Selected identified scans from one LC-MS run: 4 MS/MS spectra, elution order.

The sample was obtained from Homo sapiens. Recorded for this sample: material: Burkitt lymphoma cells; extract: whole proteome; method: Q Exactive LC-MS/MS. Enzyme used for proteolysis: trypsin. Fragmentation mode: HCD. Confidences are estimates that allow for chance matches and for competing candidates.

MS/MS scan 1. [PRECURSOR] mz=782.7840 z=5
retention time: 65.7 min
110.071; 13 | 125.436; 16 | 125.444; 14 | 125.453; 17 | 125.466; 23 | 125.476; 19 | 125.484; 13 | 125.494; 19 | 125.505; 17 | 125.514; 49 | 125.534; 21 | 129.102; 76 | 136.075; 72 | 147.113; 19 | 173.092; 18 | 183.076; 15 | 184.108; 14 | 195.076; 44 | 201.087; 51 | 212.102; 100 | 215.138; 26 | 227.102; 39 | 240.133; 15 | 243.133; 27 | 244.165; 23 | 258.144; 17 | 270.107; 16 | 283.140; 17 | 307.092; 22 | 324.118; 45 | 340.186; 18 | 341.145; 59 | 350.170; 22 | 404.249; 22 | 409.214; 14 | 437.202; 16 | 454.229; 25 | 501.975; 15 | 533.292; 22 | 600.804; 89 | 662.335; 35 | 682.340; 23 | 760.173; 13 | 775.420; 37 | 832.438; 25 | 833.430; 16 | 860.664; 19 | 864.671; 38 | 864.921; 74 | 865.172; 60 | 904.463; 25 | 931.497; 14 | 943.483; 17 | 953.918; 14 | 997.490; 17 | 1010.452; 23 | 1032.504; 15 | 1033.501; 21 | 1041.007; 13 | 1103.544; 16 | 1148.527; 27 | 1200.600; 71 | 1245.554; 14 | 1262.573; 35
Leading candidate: NPELPNAAQAQKEEQLKIDEAESLNDEELEEKEK at M+1
Confidence: probable, 90%
Chemical formula: C164H266N44O66
Marked peaks:
- 129.102: y1-H2O
- 147.113: y1
- 184.108: a2
- 195.076: b2-NH3
- 212.102: b2
- 258.144: y2-H2O
- 283.140: internal-PNA
- 324.118: b3-NH3
- 340.186: internal-PEL
- 341.145: b3
- 404.249: y3
- 437.202: b4-NH3
- 454.229: b4
- 533.292: y4
- 662.335: y5
- 775.420: y6
- 904.463: y7
- 953.918: y16++
- 1033.501: y8
- 1148.527: y9
- 1245.554: y10-NH3
- 1262.573: y10

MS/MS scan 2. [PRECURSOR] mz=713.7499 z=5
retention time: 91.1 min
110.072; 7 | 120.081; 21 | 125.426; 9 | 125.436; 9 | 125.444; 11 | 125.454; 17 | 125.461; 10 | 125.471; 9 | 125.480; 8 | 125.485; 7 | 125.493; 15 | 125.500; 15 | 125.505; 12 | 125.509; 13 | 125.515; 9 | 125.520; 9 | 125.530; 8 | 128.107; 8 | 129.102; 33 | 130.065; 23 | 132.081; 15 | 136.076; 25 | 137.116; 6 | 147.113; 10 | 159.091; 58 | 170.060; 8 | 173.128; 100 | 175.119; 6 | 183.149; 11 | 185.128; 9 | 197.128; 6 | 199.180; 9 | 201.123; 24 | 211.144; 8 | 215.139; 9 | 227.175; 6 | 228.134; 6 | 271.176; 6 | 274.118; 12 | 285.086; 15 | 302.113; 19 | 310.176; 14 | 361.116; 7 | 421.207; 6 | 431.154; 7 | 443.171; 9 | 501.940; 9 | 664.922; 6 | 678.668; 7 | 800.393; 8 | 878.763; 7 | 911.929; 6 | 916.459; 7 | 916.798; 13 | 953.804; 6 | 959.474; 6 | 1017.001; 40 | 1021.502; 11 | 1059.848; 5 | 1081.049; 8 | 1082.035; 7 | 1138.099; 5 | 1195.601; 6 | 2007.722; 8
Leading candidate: TVWDWELMNDIKPIWQRPSKEVEEDEYK at M+1
Confidence: probable, 90%
Chemical formula: C162H239N39O50S
Marked peaks:
- 129.102: y1-H2O
- 136.076: immonium Y
- 147.113: y1
- 159.091: immonium W
- 173.128: a2
- 201.123: b2
- 310.176: y2
- 361.116: internal-MND
- 421.207: y3-H2O
- 431.154: internal-DWE
- 878.763: y21+++
- 911.929: y14++
- 916.459: y22+++
- 916.798: y22+++ isotope
- 959.474: y23+++
- 1017.001: y16++
- 1021.502: y24+++
- 1059.848: y25+++
- 1081.049: y17++

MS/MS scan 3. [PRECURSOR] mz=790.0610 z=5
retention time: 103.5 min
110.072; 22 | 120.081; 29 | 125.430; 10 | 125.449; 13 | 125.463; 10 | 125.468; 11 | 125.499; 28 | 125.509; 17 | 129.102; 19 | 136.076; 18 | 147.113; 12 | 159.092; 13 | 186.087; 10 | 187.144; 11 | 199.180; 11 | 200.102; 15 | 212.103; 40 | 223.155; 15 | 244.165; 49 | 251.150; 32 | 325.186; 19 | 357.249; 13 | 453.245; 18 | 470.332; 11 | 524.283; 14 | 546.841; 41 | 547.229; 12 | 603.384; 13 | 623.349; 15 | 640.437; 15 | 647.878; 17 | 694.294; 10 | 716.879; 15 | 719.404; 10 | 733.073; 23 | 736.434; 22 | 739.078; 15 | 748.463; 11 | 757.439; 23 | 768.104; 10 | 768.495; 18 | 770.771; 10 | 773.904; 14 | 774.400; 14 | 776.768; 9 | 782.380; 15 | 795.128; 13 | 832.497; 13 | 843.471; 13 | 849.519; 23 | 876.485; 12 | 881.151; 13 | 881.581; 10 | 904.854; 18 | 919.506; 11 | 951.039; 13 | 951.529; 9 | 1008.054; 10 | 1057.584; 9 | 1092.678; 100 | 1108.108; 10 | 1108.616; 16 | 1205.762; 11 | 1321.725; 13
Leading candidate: HLQLAIRNDEELNKLLGGVTIAQGGVLPNIQAVLLPK at M+1
Confidence: probable, 90%
Chemical formula: C177H302N50O51
Marked peaks:
- 110.072: immonium H
- 129.102: y1-H2O
- 147.113: y1
- 186.087: internal-QG
- 200.102: internal-AQ
- 212.103: internal-PN
- 223.155: a2
- 244.165: y2
- 251.150: b2
- 325.186: internal-LPN
- 357.249: y3
- 453.245: internal-PNIQ
- 470.332: y4
- 524.283: internal-PNIQA
- 546.841: y10++
- 603.384: y11++
- 623.349: internal-PNIQAV
- 640.437: y6
- 716.879: b12++
- 739.078: b20+++
- 768.495: y7
- 773.904: b13++
- 774.400: b13++ isotope
- 776.768: b21+++
- 881.151: b25+++
- 881.581: y8
- 951.039: b16++
- 1008.054: b18++
- 1057.584: b19++
- 1092.678: y10
- 1108.108: b20++
- 1108.616: b20++ isotope
- 1205.762: y11

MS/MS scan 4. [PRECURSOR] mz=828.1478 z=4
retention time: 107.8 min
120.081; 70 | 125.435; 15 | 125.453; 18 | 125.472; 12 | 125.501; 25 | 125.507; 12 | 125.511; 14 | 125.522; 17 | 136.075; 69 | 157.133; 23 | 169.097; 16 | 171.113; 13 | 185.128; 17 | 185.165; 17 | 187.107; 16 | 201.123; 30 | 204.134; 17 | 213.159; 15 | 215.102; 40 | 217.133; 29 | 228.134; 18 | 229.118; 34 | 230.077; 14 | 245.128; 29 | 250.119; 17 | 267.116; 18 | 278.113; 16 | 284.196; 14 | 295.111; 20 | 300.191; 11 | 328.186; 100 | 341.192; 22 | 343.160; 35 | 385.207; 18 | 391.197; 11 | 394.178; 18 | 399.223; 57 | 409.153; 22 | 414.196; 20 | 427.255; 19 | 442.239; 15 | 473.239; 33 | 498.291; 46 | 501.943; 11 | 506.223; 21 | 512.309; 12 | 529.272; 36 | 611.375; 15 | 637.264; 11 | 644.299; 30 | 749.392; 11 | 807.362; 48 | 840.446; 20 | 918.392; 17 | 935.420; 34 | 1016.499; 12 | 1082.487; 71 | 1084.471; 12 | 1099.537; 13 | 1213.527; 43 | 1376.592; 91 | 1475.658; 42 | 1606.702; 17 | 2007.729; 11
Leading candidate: VDIVAINDPFIDLNYMVYMFQYDSTHGK at M+1
Confidence: probable, 90%
Chemical formula: C152H222N34O45S2
Marked peaks:
- 120.081: immonium F
- 136.075: immonium Y
- 157.133: internal-AI-CO
- 171.113: internal-VA
- 185.128: internal-AI
- 185.165: internal-IV-CO
- 187.107: a2
- 201.123: internal-DI-CO
- 204.134: y2
- 213.159: internal-IV
- 215.102: b2
- 217.133: internal-PF-CO
- 228.134: internal-IN
- 229.118: internal-DI
- 230.077: internal-ND
- 245.128: internal-PF
- 250.119: internal-NY-CO
- 267.116: internal-YM-CO
- 278.113: internal-NY
- 284.196: internal-IVA
- 295.111: internal-YM
- 300.191: a3
- 328.186: b3
- 341.192: y3
- 343.160: internal-IND
- 391.197: internal-LNY
- 394.178: internal-YMV
- 399.223: internal-DIVA
- 409.153: internal-NYM
- 414.196: internal-AIND
- 427.255: b4
- 442.239: y4
- 473.239: internal-DPFI
- 498.291: b5
- 506.223: internal-DLNY
- 529.272: y5
- 611.375: b6
- 644.299: y6
- 807.362: y7
- 840.446: b8
- 918.392: y8-NH3
- 935.420: y8
- 1082.487: y9
- 1213.527: y10
- 1376.592: y11
- 1475.658: y12
- 1606.702: y13